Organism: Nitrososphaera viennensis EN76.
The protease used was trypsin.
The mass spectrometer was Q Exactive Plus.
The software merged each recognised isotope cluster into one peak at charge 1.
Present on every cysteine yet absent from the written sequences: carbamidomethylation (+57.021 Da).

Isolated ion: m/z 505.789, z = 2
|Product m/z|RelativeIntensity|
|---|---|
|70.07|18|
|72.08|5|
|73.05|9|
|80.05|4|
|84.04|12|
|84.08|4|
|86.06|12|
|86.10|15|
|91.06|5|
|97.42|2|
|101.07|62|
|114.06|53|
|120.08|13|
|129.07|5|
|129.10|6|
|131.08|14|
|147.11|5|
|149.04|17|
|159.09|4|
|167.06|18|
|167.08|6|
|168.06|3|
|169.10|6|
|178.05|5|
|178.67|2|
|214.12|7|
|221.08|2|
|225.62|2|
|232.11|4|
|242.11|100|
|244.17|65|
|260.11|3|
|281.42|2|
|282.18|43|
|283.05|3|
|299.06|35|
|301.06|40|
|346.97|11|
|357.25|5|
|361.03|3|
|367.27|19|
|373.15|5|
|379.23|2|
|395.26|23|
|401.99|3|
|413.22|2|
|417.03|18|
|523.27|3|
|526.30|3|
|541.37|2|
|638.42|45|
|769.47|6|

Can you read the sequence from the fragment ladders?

The precursor is at m/z 505.789, its charge is 2+, and its neutral mass is 1009.563 Da.

Beginning at water plus a proton (19.018), read the y ions from the C-terminus:
y1 147.11: +128.09 = K
y2 244.17: +97.06 = P
y3 357.25: +113.08 = L/I
y5 541.37: +184.12 = perhaps A + L/I (order unknown)
y6 638.42: +97.05 = P
y7 769.47: +131.05 = M
Intact peptide (MH+) less the final y ion: 241.10 = a gap, not read here

From the N-terminus, the b series, with one proton (1.007) as its origin:
b1 114.06: +113.05 = A with the terminal +42.01
b2 242.11: +128.05 = Q
b3 373.15: +131.04 = M

These steps get as far as [Acetyl]-AQMP[gap 184.12]LPK, leaving the gaps open. Each L may be isoleucine.

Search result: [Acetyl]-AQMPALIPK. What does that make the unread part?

AL weighs 184.121, for the gap of 184.12.
Peptide mass: 1009.563 Da (calculated).

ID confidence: very high
Assigned peaks: y1 = 147.11, y2 = 244.17, y3 = 357.25, y5 = 541.37, y6 = 638.42, y7 = 769.47, b1 = 114.06, b2 = 242.11, b3 = 373.15, y1-18 = 129.10, a1 = 86.06, a2 = 214.12, internal PA = 169.10, internal QM-28 = 232.11, internal QM = 260.11, internal PAL = 282.18, internal PALI = 395.26, internal MPAL = 413.22, Imm-P = 70.07, Imm-Q-17 = 84.04, Imm-K-17 = 84.08, Imm-L/I = 86.10, Imm-Q = 101.07